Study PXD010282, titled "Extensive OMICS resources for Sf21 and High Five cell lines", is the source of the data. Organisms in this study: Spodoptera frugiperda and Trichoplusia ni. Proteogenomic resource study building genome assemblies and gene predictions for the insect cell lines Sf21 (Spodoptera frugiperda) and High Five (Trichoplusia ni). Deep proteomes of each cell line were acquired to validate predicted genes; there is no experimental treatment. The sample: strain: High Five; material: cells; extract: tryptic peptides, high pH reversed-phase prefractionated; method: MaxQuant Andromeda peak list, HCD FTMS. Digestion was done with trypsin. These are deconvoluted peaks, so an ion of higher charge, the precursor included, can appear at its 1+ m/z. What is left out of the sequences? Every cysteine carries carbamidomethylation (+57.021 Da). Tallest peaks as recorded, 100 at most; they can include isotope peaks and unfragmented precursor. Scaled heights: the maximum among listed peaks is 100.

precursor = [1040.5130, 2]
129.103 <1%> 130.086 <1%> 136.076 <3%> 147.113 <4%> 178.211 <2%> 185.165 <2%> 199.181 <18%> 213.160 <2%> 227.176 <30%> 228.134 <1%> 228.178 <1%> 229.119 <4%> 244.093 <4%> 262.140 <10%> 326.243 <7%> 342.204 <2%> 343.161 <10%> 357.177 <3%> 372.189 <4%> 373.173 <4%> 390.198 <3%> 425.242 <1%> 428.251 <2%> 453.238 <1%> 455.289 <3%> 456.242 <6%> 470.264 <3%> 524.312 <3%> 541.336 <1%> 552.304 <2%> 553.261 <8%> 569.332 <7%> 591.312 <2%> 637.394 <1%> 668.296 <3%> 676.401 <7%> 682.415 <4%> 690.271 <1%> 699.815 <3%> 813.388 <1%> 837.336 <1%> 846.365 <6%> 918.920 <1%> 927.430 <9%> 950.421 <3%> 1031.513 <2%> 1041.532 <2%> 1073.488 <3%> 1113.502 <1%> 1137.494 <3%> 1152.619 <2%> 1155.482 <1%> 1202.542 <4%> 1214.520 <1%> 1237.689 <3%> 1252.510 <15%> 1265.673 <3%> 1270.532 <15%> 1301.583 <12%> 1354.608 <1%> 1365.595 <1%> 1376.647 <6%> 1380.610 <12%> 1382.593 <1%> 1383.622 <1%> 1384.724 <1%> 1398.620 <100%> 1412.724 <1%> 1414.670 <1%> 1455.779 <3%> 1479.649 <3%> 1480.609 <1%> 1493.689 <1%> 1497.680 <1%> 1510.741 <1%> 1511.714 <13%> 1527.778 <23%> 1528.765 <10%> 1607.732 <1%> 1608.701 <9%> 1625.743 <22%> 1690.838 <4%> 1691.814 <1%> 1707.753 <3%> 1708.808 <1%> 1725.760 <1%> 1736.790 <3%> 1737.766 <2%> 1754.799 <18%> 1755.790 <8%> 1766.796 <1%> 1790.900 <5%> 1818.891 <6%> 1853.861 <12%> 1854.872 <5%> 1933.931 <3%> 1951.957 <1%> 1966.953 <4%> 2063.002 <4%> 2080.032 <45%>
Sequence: ILVENLPSTYLFDYQDK and a sodium ion in place of a proton (+21.982 Da), position not fixed by the fragments
P(correct): 90%
Other candidates: none
Taxon: Trichoplusia ni; Neutral mass: 2079.011 Da
What each peak is: {"129.103": "y(1)-H2O", "130.086": "y(1)-NH3", "136.076": "immonium Y", "147.113": "y(1)", "185.165": "LV-CO internal", "199.181": "a(2)", "213.160": "LV internal", "227.176": "b(2)", "228.134": "NL internal", "228.178": "b(2) isotope", "229.119": "VE internal", "244.093": "EN internal", "262.140": "y(2)", "326.243": "b(3)", "342.204": "LVE internal", "343.161": "VEN internal", "357.177": "ENL internal", "372.189": "y(3)-H2O", "373.173": "y(3)-NH3", "390.198": "y(3)", "455.289": "b(4)", "541.336": "a(5)", "552.304": "b(5)-NH3", "553.261": "y(4)", "569.332": "b(5)", "682.415": "b(6)", "690.271": "y(5)", "699.815": "y(11)++", "813.388": "y(13)++", "837.336": "y(6)", "918.920": "y(15)-NH3++", "927.430": "y(15)++", "950.421": "y(7)", "1031.513": "precursor-H2O++", "1113.502": "y(8)", "1214.520": "y(9)", "1301.583": "y(10)", "1380.610": "y(11)-H2O", "1398.620": "y(11)", "1493.689": "y(12)-H2O", "1510.741": "b(13)-NH3", "1511.714": "y(12)", "1527.778": "b(13)", "1607.732": "y(13)-H2O", "1608.701": "y(13)-NH3", "1625.743": "y(13)", "1690.838": "b(14)", "1736.790": "y(14)-H2O", "1737.766": "y(14)-NH3", "1754.799": "y(14)", "1755.790": "y(14) isotope", "1790.900": "a(15)", "1818.891": "b(15)", "1853.861": "y(15)", "1854.872": "y(15) isotope", "1933.931": "b(16)", "1966.953": "y(16)", "2080.032": "precursor"}